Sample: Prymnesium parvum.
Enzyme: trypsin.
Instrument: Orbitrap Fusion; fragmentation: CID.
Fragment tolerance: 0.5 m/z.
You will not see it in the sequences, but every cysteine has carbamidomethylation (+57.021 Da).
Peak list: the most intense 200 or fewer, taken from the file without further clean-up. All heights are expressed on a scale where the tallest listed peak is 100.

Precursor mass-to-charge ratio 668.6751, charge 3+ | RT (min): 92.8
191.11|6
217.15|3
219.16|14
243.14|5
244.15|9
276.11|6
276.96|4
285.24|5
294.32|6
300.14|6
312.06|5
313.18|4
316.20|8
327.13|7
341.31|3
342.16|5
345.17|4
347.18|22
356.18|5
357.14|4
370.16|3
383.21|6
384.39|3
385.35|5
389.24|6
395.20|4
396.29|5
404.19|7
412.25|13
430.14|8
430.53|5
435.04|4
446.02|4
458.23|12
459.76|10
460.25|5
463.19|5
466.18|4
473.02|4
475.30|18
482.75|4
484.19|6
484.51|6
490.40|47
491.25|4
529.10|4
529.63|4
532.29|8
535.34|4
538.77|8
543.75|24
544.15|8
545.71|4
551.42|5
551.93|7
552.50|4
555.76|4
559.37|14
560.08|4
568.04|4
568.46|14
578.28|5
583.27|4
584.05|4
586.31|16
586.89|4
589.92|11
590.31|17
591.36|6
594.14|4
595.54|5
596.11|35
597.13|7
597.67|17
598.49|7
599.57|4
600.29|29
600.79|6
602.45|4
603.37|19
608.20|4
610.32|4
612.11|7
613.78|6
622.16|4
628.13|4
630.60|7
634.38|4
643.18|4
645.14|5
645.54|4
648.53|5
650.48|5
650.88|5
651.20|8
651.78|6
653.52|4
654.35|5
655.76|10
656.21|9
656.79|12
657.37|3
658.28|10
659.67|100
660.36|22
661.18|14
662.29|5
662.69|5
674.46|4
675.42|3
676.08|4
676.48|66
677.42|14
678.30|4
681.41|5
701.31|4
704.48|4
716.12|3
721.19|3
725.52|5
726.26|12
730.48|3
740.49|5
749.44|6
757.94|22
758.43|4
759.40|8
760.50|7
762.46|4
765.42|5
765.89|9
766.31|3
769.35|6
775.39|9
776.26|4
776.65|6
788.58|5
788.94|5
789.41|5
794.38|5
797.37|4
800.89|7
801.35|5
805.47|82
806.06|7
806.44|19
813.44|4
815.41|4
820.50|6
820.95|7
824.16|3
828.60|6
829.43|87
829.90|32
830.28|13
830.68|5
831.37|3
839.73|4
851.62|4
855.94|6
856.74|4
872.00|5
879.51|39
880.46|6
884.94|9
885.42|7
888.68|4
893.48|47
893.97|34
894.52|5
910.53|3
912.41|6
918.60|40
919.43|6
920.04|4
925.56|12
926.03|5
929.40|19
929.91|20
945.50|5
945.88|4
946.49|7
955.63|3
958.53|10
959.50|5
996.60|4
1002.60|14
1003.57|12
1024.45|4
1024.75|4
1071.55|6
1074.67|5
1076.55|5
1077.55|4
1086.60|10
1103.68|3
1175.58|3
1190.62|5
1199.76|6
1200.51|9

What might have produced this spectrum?
#1 AFQGAKPEEQLEWPVFK (confidence 99%)

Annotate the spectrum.
805.47 [y6], 676.48 [y5], 490.40 [y4], 893.48 [y15++], 918.60 [y7], 596.11 [y15+++], 829.90 [y14++], 600.29 [b11++], 543.75 [b10++], 347.18 [b3], 757.94 [b13++], 929.91 [b16++], 603.37 [b6], 475.30 [b5], 586.31 [b6-NH3], 677.42 [y5 isotope], 219.16 [b2], 458.23 [b5-NH3], 958.53 [b9], 1086.60 [b10], 765.89 [y12++], 1199.76 [b11], 919.43 [y7 isotope], 294.32 [y2], 959.50 [b9 isotope], 491.25 [y4 isotope]

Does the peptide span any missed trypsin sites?
Zero missed sites.

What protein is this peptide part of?
Eukaryotic translation initiation factor 3 subunit B (AB1Y20_008112, A0AB34IWB1), residues 262 to 278.